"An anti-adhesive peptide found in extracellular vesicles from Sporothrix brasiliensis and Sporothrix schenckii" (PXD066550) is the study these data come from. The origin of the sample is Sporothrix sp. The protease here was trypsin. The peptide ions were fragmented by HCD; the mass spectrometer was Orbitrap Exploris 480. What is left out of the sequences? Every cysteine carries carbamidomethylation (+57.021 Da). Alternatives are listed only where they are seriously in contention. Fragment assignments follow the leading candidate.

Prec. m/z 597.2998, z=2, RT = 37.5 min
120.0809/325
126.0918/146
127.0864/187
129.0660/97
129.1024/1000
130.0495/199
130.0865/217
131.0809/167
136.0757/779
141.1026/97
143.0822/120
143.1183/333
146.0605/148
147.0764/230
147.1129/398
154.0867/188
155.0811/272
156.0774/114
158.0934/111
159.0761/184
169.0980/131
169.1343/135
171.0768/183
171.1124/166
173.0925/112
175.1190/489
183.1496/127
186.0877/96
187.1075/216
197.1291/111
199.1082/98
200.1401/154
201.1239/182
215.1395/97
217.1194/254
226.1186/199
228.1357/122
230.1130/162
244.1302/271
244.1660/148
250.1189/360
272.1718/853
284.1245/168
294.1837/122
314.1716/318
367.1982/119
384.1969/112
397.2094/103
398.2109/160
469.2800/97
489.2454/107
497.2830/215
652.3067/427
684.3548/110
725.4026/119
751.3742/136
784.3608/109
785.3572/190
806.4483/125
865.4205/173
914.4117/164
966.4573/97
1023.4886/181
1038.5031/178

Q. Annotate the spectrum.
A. immonium Y 136.0757 | a2 143.1183 | y1-NH3 158.0934 | b2 171.1124 | y1 175.1190 | a3 200.1401 | b3 228.1357 | y4 489.2454 | y5 652.3067 | y6 751.3742 | y7 865.4205 | y8 966.4573 | y9 1023.4886

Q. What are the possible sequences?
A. GLGTNVYNAER (0.99)

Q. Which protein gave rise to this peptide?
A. Plasma membrane ATPase (PMA1_3, A0ABP0D0V9, Sporothrix eucalyptigena), residues 579 to 589; it is shared, with other genes numbering 2.

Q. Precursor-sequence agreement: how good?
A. The computed m/z is 597.2991; the error is therefore +1.2 ppm.